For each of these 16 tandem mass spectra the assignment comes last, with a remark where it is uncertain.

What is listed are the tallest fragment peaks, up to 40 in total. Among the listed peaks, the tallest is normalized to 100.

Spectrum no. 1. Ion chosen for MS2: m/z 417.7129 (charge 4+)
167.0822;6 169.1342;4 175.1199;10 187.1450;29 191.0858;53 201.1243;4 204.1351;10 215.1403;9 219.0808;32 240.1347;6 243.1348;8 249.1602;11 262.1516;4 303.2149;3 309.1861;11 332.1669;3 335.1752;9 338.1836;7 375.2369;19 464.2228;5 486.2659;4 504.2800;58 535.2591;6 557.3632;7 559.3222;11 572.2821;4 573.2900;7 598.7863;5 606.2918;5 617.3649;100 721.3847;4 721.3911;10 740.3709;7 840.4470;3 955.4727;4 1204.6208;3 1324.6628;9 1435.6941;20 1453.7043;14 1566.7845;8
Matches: {"TIEKFEK(+57.02)EAAEMGK": 0.45, "TIEKFEKE(+57.02)AAEMGK": 0.15, "TIEKFE(+57.02)KEAAEMGK": 0.10, "anything else": 0.30}
Positional isomers that this scan does not fully resolve.
Interpreted peaks (best match): 204.1351 y2 | 335.1752 y3 | 464.2228 y4 | 535.2591 y5 | 606.2918 y6 | 598.7863 y10++ | 1324.6628 y11 | 1453.7043 y12 | 1566.7845 y13 | 215.1403 b2 | 1204.6208 b10 | 1435.6941 y12-H2O | 187.1450 a2

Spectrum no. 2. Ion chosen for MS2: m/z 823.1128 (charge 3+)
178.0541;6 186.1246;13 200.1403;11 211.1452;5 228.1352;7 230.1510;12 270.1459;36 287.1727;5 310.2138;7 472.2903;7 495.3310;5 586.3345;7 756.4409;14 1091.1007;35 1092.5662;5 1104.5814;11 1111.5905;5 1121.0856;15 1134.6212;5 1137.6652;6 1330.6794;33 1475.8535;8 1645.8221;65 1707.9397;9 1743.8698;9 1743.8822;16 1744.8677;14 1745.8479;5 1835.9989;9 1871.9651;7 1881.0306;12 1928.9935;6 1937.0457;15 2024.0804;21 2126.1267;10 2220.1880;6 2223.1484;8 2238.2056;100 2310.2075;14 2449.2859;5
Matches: {"TK(+57.02)PIVKPQTSPEYGQGINPISR": 0.25, "(+57.02)-TKPIVKPQTSPEYGQGINPISR": 0.10, "anything else": 0.65}
Positional isomers that this scan does not fully resolve.
Interpreted peaks (best match): 472.2903 y4 | 586.3345 y5 | 756.4409 y7 | 1104.5814 y10 | 1330.6794 y12 | 1743.8698 y16 | 1871.9651 y17 | 1091.1007 y20++ | 287.1727 b2 | 1137.6652 b10 | 228.1352 y4-NH3++ | 270.1459 b2-NH3 | 310.2138 int PIV | 495.3310 int K(+57.02)PIV | 1744.8677 y16 13C

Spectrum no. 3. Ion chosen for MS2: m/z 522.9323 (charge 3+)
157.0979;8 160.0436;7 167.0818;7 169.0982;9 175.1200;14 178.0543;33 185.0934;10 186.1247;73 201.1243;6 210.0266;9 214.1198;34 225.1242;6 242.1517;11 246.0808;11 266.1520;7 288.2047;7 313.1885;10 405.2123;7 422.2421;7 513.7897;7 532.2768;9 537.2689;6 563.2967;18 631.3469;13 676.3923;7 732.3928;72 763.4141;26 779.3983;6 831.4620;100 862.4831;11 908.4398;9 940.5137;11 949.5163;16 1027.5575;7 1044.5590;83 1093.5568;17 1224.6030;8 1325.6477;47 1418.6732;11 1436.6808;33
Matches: {"LQTMK(+57.02)EELDFQK": 0.75, "anything else": 0.25}
Interpreted peaks: 422.2421 y3 | 537.2689 y4 | 779.3983 y6 | 908.4398 y7 | 1093.5568 y8 | 1224.6030 y9 | 1325.6477 y10 | 242.1517 b2 | 405.2123 y3-NH3 | 1436.6808 y11-NH3 | 225.1242 b2-NH3

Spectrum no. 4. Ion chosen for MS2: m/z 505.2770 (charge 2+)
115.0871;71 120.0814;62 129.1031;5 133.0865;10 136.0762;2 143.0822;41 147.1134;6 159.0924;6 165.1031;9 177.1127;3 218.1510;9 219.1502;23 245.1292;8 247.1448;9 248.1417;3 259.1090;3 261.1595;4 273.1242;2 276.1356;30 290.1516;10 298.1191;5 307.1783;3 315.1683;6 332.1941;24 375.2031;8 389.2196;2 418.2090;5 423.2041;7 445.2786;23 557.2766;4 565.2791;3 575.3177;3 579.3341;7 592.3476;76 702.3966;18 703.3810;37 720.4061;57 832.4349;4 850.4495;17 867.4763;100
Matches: {"(+43.01)-VFQFLNAK": 0.85, "anything else": 0.15}
Explained intensity: 84%
Bond coverage: 7 of 7
Protein match: Large ribosomal subunit protein eL24 (RPL24, P83731)
Interpreted peaks: 147.1134 y1 | 218.1510 y2 | 332.1941 y3 | 445.2786 y4 | 592.3476 y5 | 720.4061 y6 | 867.4763 y7 | 143.0822 b1 | 290.1516 b2 | 418.2090 b3 | 565.2791 b4 | 129.1031 y1-H2O | 315.1683 y3-NH3 | 575.3177 y5-NH3 | 703.3810 y6-NH3 | 850.4495 y7-NH3 | 115.0871 a1 | 248.1417 int FQ-CO | 261.1595 int FL | 276.1356 int FQ | 375.2031 int FLN | 389.2196 int QFL | 423.2041 int FQF | 120.0814 imm. F

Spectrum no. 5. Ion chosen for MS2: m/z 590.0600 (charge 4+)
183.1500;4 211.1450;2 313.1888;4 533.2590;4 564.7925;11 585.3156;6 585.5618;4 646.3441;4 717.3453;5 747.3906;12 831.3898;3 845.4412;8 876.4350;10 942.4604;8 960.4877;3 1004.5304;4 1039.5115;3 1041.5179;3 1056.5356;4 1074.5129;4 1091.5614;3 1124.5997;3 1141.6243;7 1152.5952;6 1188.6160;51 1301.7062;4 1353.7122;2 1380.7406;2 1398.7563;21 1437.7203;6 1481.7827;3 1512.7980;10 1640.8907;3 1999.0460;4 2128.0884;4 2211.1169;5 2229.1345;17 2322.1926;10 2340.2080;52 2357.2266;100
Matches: not identified

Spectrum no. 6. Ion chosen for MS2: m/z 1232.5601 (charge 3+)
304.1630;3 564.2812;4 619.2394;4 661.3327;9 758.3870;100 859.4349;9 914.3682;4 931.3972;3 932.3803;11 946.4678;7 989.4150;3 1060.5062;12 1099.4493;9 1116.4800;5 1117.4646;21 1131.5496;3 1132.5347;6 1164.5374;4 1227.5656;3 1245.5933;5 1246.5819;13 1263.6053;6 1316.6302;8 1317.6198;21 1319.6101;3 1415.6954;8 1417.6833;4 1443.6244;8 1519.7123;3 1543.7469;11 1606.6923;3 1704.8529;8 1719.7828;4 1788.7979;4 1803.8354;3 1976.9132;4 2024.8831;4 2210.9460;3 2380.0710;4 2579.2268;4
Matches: {"GQPGN(+0.98)AYDGAGQPSAAYLSMSQGAVANANSTPPPYER": 0.90, "GQ(+0.98)PGNAYDGAGQPSAAYLSMSQGAVANANSTPPPYER": 0.10}
Positional isomers that this scan does not fully resolve.
Explained intensity: 77%
Bond coverage: 19 of 36
Protein match: RNA-binding protein 14 (RBM14, Q96PK6)
Interpreted peaks (best match): 304.1630 y2 | 564.2812 y4 | 661.3327 y5 | 758.3870 y6 | 859.4349 y7 | 946.4678 y8 | 1060.5062 y9 | 1131.5496 y10 | 1245.5933 y11 | 1316.6302 y12 | 1415.6954 y13 | 1543.7469 y15 | 1976.9132 y19 | 2579.2268 y25 | 932.3803 b10 | 989.4150 b11 | 1117.4646 b12 | 1443.6244 b16 | 1606.6923 b17 | 1719.7828 b18 | 2024.8831 b21 | 2380.0710 b25 | 1227.5656 y11-H2O | 914.3682 b10-H2O | 1099.4493 b12-H2O | 1788.7979 b19-H2O | 619.2394 int PGN(+0.98)AYD

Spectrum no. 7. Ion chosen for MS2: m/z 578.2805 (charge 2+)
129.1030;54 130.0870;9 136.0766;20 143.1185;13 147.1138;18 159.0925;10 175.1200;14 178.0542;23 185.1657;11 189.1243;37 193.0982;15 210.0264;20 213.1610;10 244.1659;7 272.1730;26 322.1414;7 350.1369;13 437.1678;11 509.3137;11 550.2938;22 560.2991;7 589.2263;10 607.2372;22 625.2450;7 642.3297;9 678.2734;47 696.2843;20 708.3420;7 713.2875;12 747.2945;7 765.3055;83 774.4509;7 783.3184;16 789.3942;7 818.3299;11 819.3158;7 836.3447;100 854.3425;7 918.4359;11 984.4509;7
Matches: {"(+57.02)-YESSTASALVA": 0.70, "anything else": 0.30}
Interpreted peaks: 189.1243 y2 | 350.1369 b2 | 437.1678 b3 | 625.2450 b5 | 696.2843 b6 | 783.3184 b7 | 854.3425 b8 | 607.2372 b5-H2O | 678.2734 b6-H2O | 765.3055 b7-H2O | 836.3447 b8-H2O | 193.0982 a1 | 322.1414 a2 | 185.1657 int LV-CO | 213.1610 int LV | 136.0766 imm. Y

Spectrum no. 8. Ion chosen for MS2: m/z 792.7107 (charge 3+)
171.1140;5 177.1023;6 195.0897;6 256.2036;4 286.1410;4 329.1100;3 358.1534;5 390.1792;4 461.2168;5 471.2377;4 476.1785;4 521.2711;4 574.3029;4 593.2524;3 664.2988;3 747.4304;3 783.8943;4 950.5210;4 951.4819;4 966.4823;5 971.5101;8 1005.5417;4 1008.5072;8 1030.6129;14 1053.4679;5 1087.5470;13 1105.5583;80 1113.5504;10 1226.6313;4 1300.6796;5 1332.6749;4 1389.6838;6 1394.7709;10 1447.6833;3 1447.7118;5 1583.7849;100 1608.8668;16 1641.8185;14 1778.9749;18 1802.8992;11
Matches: {"DSGSFVAFQNIPGSELM(+57.02)SSFAK": 0.25, "DSGSFVAFQNIPGSE(+57.02)LMSSFAK": 0.10, "anything else": 0.65}
Positional isomers that this scan does not fully resolve.
Interpreted peaks (best match): 1087.5470 y20++ | 593.2524 b6 | 664.2988 b7 | 1053.4679 b10 | 521.2711 y5-H2O | 329.1100 b4-H2O | 476.1785 b5-H2O

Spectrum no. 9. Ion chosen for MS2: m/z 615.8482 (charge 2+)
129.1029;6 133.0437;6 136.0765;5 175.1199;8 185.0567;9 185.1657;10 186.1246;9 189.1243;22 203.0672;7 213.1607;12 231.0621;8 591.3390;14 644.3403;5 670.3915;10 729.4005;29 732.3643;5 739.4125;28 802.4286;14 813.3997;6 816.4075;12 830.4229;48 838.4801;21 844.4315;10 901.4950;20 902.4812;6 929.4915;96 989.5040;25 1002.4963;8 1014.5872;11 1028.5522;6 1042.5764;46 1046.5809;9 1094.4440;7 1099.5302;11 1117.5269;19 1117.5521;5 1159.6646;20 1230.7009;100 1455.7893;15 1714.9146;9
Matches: no reliable match

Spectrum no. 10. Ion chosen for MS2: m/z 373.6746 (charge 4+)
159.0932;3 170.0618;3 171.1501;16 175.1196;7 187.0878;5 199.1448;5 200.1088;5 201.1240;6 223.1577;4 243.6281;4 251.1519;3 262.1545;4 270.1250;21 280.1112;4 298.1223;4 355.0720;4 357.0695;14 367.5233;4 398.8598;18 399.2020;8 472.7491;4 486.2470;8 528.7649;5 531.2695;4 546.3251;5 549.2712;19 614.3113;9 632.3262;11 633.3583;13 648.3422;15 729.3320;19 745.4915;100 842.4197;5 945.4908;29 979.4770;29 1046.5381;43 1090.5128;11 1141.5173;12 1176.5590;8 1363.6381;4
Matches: {"EWSQHIN(-17.03)GASHSR": 0.25, "EWSQ(-17.03)HINGASHSR": 0.15, "anything else": 0.60}
Positional isomers that this scan does not fully resolve.
Interpreted peaks (best match): 175.1196 y1 | 262.1545 y2 | 399.2020 y3 | 200.1088 y3++ | 486.2470 y4 | 243.6281 y4++ | 614.3113 y6 | 1176.5590 y11 | 298.1223 b2-H2O | 159.0932 imm. W

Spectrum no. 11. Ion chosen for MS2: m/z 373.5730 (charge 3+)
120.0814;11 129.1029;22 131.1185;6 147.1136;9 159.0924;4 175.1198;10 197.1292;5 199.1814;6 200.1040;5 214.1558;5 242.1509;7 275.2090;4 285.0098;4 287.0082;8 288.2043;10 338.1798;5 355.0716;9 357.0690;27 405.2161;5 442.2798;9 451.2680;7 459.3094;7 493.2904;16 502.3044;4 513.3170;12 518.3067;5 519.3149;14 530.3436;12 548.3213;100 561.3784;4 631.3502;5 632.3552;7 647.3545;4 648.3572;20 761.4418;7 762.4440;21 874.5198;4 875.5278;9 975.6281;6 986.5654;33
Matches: {"VKFTLAK(+43.01)IR": 0.90}
Explained intensity: 16%
Bond coverage: 4 of 8
Protein match: Small ribosomal subunit protein uS4 (RPS9, P46781)
Interpreted peaks: 175.1198 y1 | 288.2043 y2 | 459.3094 y3 | 530.3436 y4 | 442.2798 y3-NH3 | 513.3170 y4-NH3 | 874.5198 y7-NH3 | 120.0814 imm. F

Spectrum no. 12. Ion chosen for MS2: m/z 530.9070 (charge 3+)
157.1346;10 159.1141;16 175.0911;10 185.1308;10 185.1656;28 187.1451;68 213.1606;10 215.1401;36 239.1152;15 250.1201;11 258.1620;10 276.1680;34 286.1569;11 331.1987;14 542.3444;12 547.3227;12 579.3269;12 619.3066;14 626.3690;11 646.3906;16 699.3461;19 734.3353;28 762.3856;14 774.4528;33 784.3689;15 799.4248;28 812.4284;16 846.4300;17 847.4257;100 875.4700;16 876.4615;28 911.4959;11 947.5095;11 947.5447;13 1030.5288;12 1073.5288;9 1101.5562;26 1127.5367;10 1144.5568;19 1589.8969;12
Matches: {"EDAMAMVDHC(+57.02)LK(+43.01)K": 0.35, "anything else": 0.65}
Interpreted peaks: 1073.5288 y8 | 1144.5568 y9 | 1127.5367 y9-NH3

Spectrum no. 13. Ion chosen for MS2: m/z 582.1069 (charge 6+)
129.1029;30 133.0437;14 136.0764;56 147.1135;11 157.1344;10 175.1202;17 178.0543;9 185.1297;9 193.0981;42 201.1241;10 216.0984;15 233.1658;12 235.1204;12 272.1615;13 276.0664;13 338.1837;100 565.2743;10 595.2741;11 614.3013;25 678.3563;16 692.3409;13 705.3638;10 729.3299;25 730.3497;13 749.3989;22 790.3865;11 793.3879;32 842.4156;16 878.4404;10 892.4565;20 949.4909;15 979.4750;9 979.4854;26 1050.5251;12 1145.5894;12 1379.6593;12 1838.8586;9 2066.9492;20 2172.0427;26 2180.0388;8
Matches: {"GYPHLC(+57.02)SIC(+57.02)DLPVHSNKEWSQHIN(+0.98)GASHSR": 0.90}
Explained intensity: 35%
Bond coverage: 8 of 29
Protein match: Matrin-3 (MATR3, P43243)
Interpreted peaks: 175.1202 y1 | 614.3013 y6 | 729.3299 y7 | 842.4156 y8 | 979.4750 y9 | 1838.8586 y16 | 692.3409 y18+++ | 2172.0427 y19 | 193.0981 a2 | 216.0984 int GAS | 133.0437 imm. C(cam) | 136.0764 imm. Y

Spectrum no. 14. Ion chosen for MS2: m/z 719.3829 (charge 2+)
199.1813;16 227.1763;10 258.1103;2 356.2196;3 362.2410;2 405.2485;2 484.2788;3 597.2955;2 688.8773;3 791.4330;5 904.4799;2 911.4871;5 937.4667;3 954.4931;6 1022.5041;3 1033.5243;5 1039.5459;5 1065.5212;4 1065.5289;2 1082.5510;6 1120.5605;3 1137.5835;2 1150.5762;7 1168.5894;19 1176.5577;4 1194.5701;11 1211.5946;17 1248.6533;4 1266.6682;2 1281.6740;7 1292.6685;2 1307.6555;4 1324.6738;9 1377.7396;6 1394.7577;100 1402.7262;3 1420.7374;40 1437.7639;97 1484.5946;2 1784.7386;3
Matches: {"LLEQYKEESK(+43.01)K": 0.80, "LLEQYKEESKK(+43.01)": 0.10}
Positional isomers that this scan does not fully resolve.
Protein match: Heterogeneous nuclear ribonucleoprotein U (HNRNPU, Q00839)
Interpreted peaks (best match): 405.2485 y3 | 791.4330 y6 | 954.4931 y7 | 1082.5510 y8 | 1211.5946 y9 | 1324.6738 y10 | 227.1763 b2 | 356.2196 b3 | 484.2788 b4 | 904.4799 b7 | 1033.5243 b8 | 1120.5605 b9 | 937.4667 y7-NH3 | 1065.5212 y8-NH3 | 1194.5701 y9-NH3 | 597.2955 y9-H2O++ | 1307.6555 y10-NH3 | 199.1813 a2 | 1437.7639 parent

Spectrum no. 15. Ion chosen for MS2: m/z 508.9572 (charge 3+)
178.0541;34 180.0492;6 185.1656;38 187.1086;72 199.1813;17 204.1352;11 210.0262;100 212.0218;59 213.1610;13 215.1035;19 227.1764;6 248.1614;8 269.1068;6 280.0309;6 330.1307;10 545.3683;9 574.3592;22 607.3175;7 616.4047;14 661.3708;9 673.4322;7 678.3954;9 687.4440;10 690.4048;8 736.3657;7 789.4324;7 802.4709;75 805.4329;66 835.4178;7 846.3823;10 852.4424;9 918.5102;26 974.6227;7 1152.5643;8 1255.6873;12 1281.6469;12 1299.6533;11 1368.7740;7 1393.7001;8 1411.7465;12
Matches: {"LLMHGK(+43.01)EVGSIIGK": 0.20, "(+43.01)-LLMHGKEVGSIIGK": 0.15, "anything else": 0.65}
Positional isomers that this scan does not fully resolve.
Interpreted peaks (best match): 204.1352 y2 | 574.3592 y6 | 673.4322 y7 | 802.4709 y8 | 227.1764 b2 | 852.4424 b7 | 661.3708 b12++ | 187.1086 y2-NH3 | 835.4178 b7-NH3 | 199.1813 a2

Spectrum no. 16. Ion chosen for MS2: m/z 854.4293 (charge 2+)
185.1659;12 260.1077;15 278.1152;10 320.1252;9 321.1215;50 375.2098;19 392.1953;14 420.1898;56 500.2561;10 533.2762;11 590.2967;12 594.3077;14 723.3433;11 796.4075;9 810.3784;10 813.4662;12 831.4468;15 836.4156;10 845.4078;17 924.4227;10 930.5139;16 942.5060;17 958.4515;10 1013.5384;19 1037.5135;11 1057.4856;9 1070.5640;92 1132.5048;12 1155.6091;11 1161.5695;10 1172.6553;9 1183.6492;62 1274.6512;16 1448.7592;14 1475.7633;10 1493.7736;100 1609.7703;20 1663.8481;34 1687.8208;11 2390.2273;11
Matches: {"VC(+57.02)FEAK(+43.01)VTQNLPMK": 0.40, "anything else": 0.60}
Interpreted peaks: 375.2098 y3 | 831.4468 y7 | 930.5139 y8 | 1172.6553 y10 | 1448.7592 y12 | 260.1077 b2

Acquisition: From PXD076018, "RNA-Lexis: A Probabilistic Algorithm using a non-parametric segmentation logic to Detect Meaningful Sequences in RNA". Sample origin: Homo sapiens. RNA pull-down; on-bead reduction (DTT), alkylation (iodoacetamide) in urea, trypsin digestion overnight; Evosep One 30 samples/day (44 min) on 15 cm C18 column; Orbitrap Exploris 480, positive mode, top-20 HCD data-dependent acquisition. Cleavage enzyme: trypsin. Mass spectrometer: Orbitrap Exploris 480. Note that fragments of known charge are reported as if singly charged.